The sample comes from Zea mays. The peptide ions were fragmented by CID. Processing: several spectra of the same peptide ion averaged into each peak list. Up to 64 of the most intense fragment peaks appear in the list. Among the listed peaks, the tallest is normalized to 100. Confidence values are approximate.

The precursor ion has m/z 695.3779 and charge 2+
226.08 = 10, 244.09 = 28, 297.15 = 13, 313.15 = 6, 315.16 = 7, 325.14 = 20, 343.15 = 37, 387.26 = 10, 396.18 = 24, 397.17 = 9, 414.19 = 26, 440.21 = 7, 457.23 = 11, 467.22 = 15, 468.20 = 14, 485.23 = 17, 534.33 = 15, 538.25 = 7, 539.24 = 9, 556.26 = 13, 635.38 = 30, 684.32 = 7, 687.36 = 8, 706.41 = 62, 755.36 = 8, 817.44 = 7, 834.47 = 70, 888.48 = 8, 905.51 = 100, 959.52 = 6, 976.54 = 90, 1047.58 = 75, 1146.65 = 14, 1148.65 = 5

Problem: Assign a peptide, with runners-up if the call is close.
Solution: ENVAAAQATFVIR
Confidence: confident

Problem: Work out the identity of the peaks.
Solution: 387.26 is y3; 534.33 is y4; 635.38 is y5; 706.41 is y6; 834.47 is y7; 905.51 is y8; 976.54 is y9; 1047.58 is y10; 1146.65 is y11; 244.09 is b2; 343.15 is b3; 414.19 is b4; 485.23 is b5; 556.26 is b6; 684.32 is b7; 755.36 is b8; 817.44 is y7-NH3; 888.48 is y8-NH3; 959.52 is y9-NH3; 226.08 is b2-H2O; 325.14 is b3-H2O; 396.18 is b4-H2O; 397.17 is b4-NH3; 467.22 is b5-H2O; 468.20 is b5-NH3; 538.25 is b6-H2O; 539.24 is b6-NH3; 315.16 is a3; 457.23 is a5

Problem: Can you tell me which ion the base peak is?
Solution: Assignment for m/z 905.51: y8, i.e. the last 8 residues (AQATFVIR), charge 1+.